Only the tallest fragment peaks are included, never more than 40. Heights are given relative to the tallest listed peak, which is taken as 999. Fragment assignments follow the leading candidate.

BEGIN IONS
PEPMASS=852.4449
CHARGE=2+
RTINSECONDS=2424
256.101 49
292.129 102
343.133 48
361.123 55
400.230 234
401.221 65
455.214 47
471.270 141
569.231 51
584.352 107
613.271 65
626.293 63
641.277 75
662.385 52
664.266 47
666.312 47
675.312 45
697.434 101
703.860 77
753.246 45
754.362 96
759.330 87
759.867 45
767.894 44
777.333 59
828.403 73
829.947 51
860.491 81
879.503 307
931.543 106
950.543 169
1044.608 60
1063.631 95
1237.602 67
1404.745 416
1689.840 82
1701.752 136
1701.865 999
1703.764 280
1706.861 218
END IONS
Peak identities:
1404.745 → y14
879.503 → y9
950.543 → y10
754.362 → b7
1063.631 → y11
641.277 → b6
662.385 → y6-H2O
455.214 → internal PDEI
First choice: IGEPDEIAGAAVYLASK (confidence 90%)
Modifications: none | Calculated monoisotopic mass: 1702.8778 Da | Mass error: -1.5 ppm | Intensity explained: 25% | Order not fixed by the main ion series: I1-E3, P4-E6, G9-K17

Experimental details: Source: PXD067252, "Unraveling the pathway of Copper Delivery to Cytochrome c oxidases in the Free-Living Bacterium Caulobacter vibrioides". Origin (species): Caulobacter vibrioides NA1000. Sample details: strain: NA1000; material: whole cells. Cleavage enzyme: trypsin. Acquisition was done on timsTOF Pro.